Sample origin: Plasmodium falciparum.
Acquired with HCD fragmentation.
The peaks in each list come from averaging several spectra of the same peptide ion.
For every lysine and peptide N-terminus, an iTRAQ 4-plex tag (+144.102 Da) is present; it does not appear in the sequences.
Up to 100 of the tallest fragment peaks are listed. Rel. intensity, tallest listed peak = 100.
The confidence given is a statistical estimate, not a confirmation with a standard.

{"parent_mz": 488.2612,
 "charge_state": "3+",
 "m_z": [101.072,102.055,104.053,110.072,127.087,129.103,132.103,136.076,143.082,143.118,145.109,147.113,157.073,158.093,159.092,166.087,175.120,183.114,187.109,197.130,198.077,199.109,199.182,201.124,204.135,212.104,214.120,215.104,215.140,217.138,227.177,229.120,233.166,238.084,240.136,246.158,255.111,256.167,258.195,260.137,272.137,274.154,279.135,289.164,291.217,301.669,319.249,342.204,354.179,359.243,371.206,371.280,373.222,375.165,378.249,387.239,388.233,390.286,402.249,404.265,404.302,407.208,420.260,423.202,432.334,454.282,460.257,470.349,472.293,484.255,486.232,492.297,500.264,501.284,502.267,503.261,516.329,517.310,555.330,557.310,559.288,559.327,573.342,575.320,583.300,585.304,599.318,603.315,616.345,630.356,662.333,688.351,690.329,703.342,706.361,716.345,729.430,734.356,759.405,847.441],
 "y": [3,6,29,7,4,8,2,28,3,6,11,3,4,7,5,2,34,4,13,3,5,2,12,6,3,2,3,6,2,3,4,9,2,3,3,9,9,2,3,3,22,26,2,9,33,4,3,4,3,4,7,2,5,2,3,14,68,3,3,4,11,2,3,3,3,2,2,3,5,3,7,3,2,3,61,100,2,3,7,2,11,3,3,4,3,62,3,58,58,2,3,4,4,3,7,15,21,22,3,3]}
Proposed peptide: EIDTMLIDVNR (near certain)
Modifications: only the fixed ones
Theoretical neutral mass: 1461.7619 Da
Intensity explained: 71%
Bonds covered: 10 of 10
Stretches of unproven order: none
Annotated peaks: 503.261 (y4), 388.233 (y3), 585.304 (b4-H2O), 502.267 (b3), 616.345 (y5), 603.315 (b4), 175.120 (y1), 104.053 (immonium M), 274.154 (b1), 734.356 (b5), 272.137 (y2-NH3), 729.430 (y6), 716.345 (b5-H2O), 387.239 (b2), 187.109 (internal DV-CO), 199.182 (internal LI-CO), 145.109 (tag ion), 289.164 (y2), 229.120 (internal ID), 246.158 (a1), 371.206 (y3-NH3), 486.232 (y4-NH3), 706.361 (a5), 158.093 (y1-NH3), 201.124 (internal ID-CO), 215.104 (internal DV), 102.055 (immonium E), 359.243 (a2), 227.177 (internal LI), 342.204 (internal LID), 575.320 (a4), 214.120 (internal VN), 847.441 (b6), 599.318 (y5-NH3), 484.255 (b3-H2O)